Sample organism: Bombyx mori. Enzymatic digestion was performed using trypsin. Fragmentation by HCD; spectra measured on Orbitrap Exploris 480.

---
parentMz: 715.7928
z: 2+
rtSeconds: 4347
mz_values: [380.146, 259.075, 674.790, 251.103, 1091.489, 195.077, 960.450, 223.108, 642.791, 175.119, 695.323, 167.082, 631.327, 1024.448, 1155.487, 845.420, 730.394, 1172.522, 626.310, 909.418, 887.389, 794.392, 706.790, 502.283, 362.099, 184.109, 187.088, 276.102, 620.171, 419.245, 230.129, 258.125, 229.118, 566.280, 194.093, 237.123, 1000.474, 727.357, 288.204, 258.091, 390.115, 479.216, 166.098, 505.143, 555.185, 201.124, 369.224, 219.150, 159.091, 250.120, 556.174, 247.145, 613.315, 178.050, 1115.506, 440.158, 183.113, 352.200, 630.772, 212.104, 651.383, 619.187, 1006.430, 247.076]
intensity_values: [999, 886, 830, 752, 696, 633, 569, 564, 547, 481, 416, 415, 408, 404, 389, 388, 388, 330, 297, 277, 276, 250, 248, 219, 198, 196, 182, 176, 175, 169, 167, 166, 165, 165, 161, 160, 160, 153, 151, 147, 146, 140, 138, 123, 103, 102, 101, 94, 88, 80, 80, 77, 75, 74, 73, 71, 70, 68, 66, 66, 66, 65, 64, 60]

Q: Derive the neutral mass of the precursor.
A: 1429.571 Da. Working: subtract the proton mass 1.00728 from the m/z, then multiply by 2.

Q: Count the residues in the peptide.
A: 11 residues long.

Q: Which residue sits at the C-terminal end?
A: Arginine, R.

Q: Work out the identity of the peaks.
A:
175.12: y1
288.20: y2
419.25: y3
566.28: y4
695.32: y5
794.39: y6
909.42: y7
1024.45: y8
1155.49: y9
276.10: b2
502.28: y4-CH4SO
631.33: y5-CH4SO
730.39: y6-CH4SO
845.42: y7-CH4SO
960.45: y8-CH4SO
1006.43: y8-H2O
1091.49: y9-CH4SO
212.10: b2-CH4SO
258.09: b2-H2O
259.08: b2-NH3
390.12: b3-NH3
505.14: b4-NH3
619.19: b5-H2O
620.17: b5-NH3
706.79: precursor-H2O²⁺
362.10: internal MDD

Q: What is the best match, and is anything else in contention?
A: QM(+15.99)MDDVEM(+15.99)MIR (confidence 90%) or QM(+15.99)MDDVEMM(+15.99)IR (confidence 10%)
These differ only in where the modification sits.

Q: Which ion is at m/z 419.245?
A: m/z 419.245 is assigned as y3, that is, the last 3 residues (MIR), charge 1+.